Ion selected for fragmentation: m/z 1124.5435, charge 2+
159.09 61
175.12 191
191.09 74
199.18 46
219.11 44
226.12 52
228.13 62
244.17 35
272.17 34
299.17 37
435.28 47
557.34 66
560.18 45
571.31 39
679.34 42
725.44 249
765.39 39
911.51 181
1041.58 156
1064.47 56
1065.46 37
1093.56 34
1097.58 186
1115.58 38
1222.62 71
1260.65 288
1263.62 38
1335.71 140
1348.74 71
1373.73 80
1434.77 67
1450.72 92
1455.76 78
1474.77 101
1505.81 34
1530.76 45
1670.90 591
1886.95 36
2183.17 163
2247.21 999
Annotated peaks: 159.09 = imm(W), 175.12 = y1, 557.34 = y5, 560.18 = b6-H2O, 725.44 = y7, 911.51 = y8, 1097.58 = y10, 1260.65 = y11, 1373.73 = y12, 1474.77 = y13, 1670.90 = y15, 1886.95 = y17
Proposed peptide: SGGC(+57.02)SEPVTLYGEWPAPATLR [confident]
Modified residues: carbamidomethylation on C4; Calculated monoisotopic mass: 2247.0630 Da; Error: +4.2 ppm; Explained intensity: 44%; Bond coverage: 10 of 20; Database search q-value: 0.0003; From protein: Histidine kinase/HSP90-like ATPase domain-containing protein (SRIMR7_16855, A0ABY3Z0J5); Organism: Streptomyces rimosus; Precursor neutral mass: 2247.072 Da

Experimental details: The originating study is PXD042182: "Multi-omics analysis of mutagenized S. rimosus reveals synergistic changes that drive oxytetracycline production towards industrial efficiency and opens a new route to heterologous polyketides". Sample species: Streptomyces rimosus subsp. rimosus. Recorded for this sample: material: cells. Peptides were generated by digestion with trypsin. The mass spectrometer was Q Exactive HF. Fragment m/z values are singly charged equivalents where a charge could be assigned, and as recorded otherwise.